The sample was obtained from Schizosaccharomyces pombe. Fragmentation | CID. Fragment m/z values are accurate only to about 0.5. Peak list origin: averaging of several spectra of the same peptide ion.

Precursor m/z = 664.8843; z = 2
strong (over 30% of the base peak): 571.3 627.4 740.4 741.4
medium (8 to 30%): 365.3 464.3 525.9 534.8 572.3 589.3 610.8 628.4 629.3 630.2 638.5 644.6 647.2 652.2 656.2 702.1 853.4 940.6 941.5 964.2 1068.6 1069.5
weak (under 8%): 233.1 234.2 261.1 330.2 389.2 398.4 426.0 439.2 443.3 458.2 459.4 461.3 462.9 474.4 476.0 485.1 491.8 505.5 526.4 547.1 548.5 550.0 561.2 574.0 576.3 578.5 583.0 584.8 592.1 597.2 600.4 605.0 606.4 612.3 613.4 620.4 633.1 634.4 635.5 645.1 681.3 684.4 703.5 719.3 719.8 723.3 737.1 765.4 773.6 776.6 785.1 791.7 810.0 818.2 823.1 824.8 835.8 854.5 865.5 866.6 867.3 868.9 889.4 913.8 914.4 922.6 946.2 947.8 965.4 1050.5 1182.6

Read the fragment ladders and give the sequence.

Precursor neutral mass is 1327.754 Da (m/z 664.8843, charge state 2+).

y series, C-terminal residue first, counted from water plus a proton (19.018):
y? 365.3: +346.3 = an unassigned stretch
y? 464.3: +99.0 = V
y? 627.4: +163.1 = Y
y? 740.4: +113.0 = L/I
y? 853.4: +113.0 = L/I
y? 940.6: +87.2 = S
y? 1068.6: +128.0 = K/Q
Spacing between the final y ion and MH+: 260.2 = perhaps E + M, or F + L/I, or L/I + M(+15.99), or P + Y (order unknown)

b ions in order from the N-terminus, measured from a proton (1.007):
b2 261.1: +260.1 = perhaps E + M, or F + L/I, or L/I + M(+15.99), or P + Y (order unknown)
b3 389.2: +128.1 = K/Q
b5 589.3: +200.1 = perhaps A + E, or C + P, or L/I + S, or T + V (order unknown)
b7 865.5: +276.2 = perhaps E + F, or E + M(+15.99), or L/I + Y (order unknown)
b? 1182.6: +317.1 = perhaps M + W (order unknown)
Step from the final b ion to the whole peptide (MH+ - H2O): 128.2 = K/Q

b 1182.6 plus y 365.3 differs from the neutral mass plus two protons by 218.1 = perhaps A + F, or A + M(+15.99), or C + D, or M + S (order unknown)

The steps fix <gap 260.1>(K/Q)SLLYV<gap 218.1>(K/Q), where a mass stands for residues that they leave open. L is written for L/I.

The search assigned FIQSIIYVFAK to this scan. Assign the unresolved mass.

- FI: calculated 260.152, observed 260.1
- FA: calculated 218.106, observed 218.1
Calculated mass 1327.754 Da; observed 1327.754 Da.

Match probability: 0.99
Matched peaks: y(3) 365.3; y(4) 464.3; y(5) 627.4; y(6) 740.4; y(7) 853.4; y(8) 940.6; y(9) 1068.6; y(9)^2 534.8; b(2) 261.1; b(3) 389.2; b(5) 589.3; b(7) 865.5; b(10) 1182.6; y(8)-H2O 922.6; y(9)-H2O 1050.5; y(9)-H2O^2 525.9; b(4)-H2O 458.2; b(5)-H2O 571.3; b(6)-H2O 684.4; a(2) 233.1; precursor-H2O^2 656.2; y(5)+i 628.4; y(6)+i 741.4; y(7)+i 854.5; y(8)+i 941.5; y(9)+i 1069.5